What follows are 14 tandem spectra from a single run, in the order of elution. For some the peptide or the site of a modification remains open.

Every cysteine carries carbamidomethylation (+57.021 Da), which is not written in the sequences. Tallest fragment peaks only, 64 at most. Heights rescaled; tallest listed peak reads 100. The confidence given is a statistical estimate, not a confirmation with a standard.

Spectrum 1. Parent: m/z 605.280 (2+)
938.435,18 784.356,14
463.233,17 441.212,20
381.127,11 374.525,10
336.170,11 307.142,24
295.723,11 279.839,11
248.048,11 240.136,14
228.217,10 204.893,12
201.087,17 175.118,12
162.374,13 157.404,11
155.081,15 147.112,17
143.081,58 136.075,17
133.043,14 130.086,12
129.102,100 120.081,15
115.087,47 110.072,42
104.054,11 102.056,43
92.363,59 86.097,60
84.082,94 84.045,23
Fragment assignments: imm. E-18 = 84.045, imm. K-17 = 84.082, imm. E = 102.056, a2 = 115.087, imm. F = 120.081, y1-18 = 129.102, y1-17 = 130.086, imm. C(cam) = 133.043, b2 = 143.081, y1 = 147.112, y2 = 307.142, y8^2 = 441.212, y4 = 463.233, y9 = 938.435
Peptide: AAEGPSFSGVCK
Estimated probability: 0.95
PTMs: only the fixed ones | Explained intensity: 57% | Residues the ladder does not order: P5-S8, G9-V10

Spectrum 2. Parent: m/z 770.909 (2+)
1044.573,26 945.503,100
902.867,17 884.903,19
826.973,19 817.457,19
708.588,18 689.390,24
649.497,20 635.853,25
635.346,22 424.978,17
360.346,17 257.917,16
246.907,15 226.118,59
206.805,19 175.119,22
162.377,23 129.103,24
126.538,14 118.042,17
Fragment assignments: y1 = 175.119, y12^2 = 635.346, y12^2 M+1 = 635.853, y7 = 689.390, y9 = 945.503, y10 = 1044.573
Peptide: SPSPQVQQTASAALR
Estimated probability: 0.90
PTMs: none | Explained intensity: 40% | Residues the ladder does not order: S1-S3, P4-Q5, T9-L14

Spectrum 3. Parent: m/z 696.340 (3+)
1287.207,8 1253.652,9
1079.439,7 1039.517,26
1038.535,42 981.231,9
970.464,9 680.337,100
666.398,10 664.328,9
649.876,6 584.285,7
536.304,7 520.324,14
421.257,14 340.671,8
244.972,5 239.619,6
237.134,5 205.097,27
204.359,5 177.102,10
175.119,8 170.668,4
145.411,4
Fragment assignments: y1 = 175.119, a2 = 177.102, b2 = 205.097, y6^2 = 340.671, y6 = 680.337, y19^2 = 970.464, y10 = 1038.535, y12 = 1253.652
Peptide: FGGSQDELSKGSTLPSTYGR
Estimated probability: 0.90
PTMs: none | Explained intensity: 60% | Source protein: Sciellin isoform X1 (scel, A0A1S3NV31) | Residues the ladder does not order: G3-L8, S9-K10, G11-L14, P15-G19

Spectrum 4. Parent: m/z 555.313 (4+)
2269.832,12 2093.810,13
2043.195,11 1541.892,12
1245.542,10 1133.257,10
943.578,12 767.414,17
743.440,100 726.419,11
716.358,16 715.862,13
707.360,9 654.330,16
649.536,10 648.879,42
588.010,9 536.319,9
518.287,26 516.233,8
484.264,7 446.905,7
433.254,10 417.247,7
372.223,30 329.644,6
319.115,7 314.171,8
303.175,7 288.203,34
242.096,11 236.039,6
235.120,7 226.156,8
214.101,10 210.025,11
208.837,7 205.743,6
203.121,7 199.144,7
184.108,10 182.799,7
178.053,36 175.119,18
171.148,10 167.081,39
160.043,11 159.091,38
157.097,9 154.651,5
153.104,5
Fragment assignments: int. VV-28 = 171.148, y1 = 175.119, int. VV = 199.144, int. PK = 226.156, int. HP = 235.120, b2-18 = 242.096, y2 = 288.203, int. VVD = 314.171, y6^2 = 372.223, y3 = 417.247, y4 = 518.287, y12^2 = 648.879, b6-18 = 654.330, y6-17 = 726.419, y6 = 743.440, b7-18 = 767.414
Peptide: QMVVDVLHPGKATVPKTEIR
Estimated probability: 0.90
PTMs: none | Explained intensity: 46% | Residues the ladder does not order: Q1-H8, P9-V14, P15-K16

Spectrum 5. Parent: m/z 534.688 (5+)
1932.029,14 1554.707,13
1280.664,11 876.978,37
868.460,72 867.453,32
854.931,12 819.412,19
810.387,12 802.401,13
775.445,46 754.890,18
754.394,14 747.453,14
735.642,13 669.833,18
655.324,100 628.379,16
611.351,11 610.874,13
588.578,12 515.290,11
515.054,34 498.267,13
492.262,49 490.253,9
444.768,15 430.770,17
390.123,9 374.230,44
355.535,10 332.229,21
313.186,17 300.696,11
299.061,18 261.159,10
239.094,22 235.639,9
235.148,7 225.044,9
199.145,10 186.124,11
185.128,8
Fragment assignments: no assignments
Peptide: no peptide assigned

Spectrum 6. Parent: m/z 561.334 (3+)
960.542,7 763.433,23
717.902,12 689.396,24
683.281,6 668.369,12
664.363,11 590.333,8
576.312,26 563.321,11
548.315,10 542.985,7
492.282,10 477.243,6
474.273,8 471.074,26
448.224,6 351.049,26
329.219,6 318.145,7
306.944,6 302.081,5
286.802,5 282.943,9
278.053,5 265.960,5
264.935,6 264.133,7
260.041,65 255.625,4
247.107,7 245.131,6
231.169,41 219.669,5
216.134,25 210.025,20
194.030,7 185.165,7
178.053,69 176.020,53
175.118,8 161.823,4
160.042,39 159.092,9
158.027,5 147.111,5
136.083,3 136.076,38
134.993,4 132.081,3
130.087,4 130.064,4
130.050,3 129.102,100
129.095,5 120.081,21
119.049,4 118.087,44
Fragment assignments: y1 = 118.087, imm. Y = 136.076, y2 = 231.169, b3 = 329.219, b4-18 = 474.273, int. KQYG = 477.243, b4 = 492.282, b5-17 = 576.312, b6 = 664.363, b12-17^2 = 668.369, b13-17^2 = 717.902, b7 = 763.433
Peptide: ISKYTAVLKQYGVLV
Estimated probability: 0.80

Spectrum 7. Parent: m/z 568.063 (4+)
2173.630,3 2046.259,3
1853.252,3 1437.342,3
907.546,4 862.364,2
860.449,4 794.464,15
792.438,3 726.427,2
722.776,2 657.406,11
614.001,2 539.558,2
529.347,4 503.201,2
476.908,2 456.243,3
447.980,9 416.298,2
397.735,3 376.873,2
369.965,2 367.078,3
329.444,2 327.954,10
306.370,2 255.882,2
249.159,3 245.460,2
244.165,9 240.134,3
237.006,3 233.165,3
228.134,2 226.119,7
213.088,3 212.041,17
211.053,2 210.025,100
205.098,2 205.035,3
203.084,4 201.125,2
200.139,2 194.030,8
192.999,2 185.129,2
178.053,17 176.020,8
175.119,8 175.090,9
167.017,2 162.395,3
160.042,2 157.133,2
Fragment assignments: a2 = 175.090, y1 = 175.119, b2 = 203.084, y7^2 = 397.735, y5 = 529.347, y6 = 657.406, y14^2 = 792.438, y7 = 794.464, y8 = 907.546
Peptide: MALNKAGFSLNNTLHQVLAAR
Estimated probability: 0.90
PTMs: none | Explained intensity: 18% | Source protein: calpain-2 (LOC106589959, A0A1S3Q7N2) | Residues the ladder does not order: M1-A2, L3-G7, F8-T13, V17-A20

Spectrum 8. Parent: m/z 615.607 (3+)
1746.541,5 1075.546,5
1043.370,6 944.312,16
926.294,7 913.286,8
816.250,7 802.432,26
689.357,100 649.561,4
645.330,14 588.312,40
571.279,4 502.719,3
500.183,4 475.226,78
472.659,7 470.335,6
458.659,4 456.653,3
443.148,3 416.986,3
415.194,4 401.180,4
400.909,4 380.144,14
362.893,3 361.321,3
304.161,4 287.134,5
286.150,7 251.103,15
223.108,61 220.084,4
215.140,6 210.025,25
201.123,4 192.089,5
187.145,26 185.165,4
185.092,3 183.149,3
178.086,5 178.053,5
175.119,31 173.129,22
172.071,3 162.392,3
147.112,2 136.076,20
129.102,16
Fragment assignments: no assignments
Peptide: no reliable match

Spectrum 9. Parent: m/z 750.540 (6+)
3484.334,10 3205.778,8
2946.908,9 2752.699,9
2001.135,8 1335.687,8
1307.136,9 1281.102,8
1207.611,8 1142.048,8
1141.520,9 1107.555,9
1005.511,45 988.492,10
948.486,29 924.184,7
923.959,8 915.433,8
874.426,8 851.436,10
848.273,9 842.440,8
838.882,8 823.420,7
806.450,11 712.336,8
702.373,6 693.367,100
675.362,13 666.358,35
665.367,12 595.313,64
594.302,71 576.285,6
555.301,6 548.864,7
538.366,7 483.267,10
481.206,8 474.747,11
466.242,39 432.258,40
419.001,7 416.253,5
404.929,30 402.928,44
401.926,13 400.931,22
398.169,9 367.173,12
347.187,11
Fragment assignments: y5^2 = 347.187, y3 = 432.258, y5-18 = 675.362, y5 = 693.367, y6 = 806.450, y14^2 = 842.440
Peptide: DLGVMQGTIPYLGTFLTDLVMMDTAMKDFTESGLINFEKR
Estimated probability: 0.60

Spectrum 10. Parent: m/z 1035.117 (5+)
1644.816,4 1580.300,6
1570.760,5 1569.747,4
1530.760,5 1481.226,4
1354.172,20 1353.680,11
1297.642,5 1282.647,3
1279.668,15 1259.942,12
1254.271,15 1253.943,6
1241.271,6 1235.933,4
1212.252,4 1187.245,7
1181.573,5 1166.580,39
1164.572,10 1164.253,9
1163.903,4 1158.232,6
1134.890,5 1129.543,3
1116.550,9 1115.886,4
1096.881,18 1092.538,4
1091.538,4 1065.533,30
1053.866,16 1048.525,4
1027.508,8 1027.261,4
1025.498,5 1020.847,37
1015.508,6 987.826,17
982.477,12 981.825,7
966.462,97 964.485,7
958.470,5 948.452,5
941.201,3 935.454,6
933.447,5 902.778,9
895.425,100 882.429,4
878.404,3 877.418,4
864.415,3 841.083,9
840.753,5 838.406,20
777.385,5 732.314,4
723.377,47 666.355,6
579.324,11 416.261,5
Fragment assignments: no assignments
Peptide: none found

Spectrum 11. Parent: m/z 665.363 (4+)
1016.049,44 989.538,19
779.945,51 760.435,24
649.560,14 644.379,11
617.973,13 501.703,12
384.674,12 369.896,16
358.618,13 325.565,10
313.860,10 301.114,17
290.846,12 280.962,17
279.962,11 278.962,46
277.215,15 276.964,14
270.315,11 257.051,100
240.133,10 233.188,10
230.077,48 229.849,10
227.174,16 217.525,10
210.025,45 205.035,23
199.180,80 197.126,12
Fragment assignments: a2 = 199.180, b2 = 227.174, int. NDA = 301.114, y6 = 760.435, y13^2 = 779.945, y8 = 989.538, y17^2 = 1016.049
Peptide: LLNDATTEIEKLQSLTQNLTKER
Estimated probability: 0.60

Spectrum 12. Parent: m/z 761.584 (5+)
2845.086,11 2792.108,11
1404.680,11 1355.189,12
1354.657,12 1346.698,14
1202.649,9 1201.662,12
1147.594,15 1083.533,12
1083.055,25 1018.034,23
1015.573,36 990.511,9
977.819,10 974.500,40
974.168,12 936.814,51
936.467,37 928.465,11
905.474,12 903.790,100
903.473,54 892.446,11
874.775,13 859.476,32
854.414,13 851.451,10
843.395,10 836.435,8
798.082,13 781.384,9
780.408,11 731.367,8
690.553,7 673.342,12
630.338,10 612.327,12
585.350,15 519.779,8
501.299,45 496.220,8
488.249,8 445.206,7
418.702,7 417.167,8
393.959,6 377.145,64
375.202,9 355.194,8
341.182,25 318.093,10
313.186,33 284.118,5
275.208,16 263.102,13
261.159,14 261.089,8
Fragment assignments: no assignments
Peptide: no peptide assigned

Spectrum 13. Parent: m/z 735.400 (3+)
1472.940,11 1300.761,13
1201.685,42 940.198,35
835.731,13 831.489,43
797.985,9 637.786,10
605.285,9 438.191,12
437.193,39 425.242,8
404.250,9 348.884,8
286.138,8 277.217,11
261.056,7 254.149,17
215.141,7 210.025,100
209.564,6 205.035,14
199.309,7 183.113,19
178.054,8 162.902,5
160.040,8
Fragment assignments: b2-18 = 183.113, b3-18 = 254.149, int. VAD = 286.138, y4 = 404.250, y8 = 831.489, y12 = 1201.685, y13 = 1300.761
Peptide: LSAFEENLVADAIGELKGSIK
Estimated probability: 0.60

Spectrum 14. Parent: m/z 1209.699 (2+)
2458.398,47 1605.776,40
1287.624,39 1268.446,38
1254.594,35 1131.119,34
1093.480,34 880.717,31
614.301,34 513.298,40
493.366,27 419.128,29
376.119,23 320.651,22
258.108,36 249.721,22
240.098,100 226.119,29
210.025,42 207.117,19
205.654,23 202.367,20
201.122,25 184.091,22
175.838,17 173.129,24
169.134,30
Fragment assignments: no assignments
Peptide: unidentified

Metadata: Sample: Salmo salar. The sample: material: skin mucus; time: 7 weeks of feeding. The protease here was trypsin. Mass spectrometer Q Exactive, fragmentation HCD.